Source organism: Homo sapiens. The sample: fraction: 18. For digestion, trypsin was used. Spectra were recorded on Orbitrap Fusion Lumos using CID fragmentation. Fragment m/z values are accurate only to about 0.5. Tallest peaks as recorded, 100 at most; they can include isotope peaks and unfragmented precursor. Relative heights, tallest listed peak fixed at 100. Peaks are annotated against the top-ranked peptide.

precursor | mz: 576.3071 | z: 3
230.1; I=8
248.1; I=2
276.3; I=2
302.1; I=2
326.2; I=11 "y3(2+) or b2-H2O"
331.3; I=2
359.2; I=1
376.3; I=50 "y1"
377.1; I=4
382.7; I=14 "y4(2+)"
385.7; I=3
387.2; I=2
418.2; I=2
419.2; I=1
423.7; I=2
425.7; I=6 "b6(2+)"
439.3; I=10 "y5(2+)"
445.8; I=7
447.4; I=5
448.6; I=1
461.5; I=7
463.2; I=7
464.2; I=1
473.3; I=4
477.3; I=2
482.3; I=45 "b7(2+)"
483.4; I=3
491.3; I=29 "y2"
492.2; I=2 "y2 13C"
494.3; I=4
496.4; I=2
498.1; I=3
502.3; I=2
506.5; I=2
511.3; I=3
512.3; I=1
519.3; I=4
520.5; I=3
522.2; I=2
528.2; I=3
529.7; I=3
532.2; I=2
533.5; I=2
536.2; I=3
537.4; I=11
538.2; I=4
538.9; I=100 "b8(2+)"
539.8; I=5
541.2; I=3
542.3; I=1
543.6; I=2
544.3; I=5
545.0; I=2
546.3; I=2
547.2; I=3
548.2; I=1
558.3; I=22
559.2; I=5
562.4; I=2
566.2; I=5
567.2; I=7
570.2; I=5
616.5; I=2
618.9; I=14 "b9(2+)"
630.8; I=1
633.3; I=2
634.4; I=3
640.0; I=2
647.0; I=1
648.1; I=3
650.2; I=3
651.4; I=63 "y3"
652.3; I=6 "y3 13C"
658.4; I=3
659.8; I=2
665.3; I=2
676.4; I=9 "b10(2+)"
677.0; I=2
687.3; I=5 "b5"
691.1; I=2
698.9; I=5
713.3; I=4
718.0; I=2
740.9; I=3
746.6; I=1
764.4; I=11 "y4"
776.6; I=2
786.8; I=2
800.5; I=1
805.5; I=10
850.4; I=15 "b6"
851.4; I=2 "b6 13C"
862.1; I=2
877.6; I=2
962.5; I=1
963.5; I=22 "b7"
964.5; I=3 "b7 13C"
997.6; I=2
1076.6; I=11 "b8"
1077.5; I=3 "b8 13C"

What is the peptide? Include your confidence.
(+229.16)-GGDEVYLLC(+57.02)DK(+229.16) (prob. 98%)

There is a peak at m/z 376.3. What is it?
Peak at m/z 376.3, assigned y1: the last residue (K), charge 1+.

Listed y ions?
y1, y2, y3, y4 and y5.